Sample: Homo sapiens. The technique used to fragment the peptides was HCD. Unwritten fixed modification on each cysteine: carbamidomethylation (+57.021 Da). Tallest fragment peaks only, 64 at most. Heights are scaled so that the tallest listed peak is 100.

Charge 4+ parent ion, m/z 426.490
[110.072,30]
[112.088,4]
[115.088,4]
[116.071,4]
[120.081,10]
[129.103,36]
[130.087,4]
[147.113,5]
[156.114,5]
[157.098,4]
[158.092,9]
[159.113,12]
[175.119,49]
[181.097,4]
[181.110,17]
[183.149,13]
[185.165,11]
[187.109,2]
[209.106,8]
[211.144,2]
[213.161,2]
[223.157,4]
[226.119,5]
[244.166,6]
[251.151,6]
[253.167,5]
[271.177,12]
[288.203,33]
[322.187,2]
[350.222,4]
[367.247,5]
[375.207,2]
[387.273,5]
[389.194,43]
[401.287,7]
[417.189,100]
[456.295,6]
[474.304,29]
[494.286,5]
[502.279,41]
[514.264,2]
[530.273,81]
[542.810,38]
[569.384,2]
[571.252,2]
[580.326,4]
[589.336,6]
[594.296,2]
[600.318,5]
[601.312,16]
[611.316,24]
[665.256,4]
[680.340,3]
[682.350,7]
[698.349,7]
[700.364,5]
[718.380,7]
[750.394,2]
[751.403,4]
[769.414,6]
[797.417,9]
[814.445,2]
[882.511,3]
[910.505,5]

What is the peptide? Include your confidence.
EPAHLAPLREDSVLR [0.90]

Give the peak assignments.
ion	m/z
y1	175.119
y2	288.203
y3	387.273
y4	474.304
y5	589.336
y6	718.380
y8++	494.286
y9++	542.810
y1-NH3	158.092
y2-NH3	271.177
y4-H2O	456.295
y6-H2O	700.364
b4-H2O	417.189
b5-H2O	530.273
b6-H2O	601.312
internal-SV-CO	159.113
internal-PL-CO	183.149
internal-VL-CO	185.165
internal-SV	187.109
internal-PL	211.144
internal-VL	213.161
internal-HL-CO	223.157
internal-HL	251.151
internal-AHL	322.187
internal-PLR	367.247
internal-LRED	514.264
internal-PLRED	611.316
internal-PLREDS	698.349
immonium H	110.072
immonium R-NH3	112.088

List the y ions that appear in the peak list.
y1, y2, y3, y4, y5, y6, y8 and y9.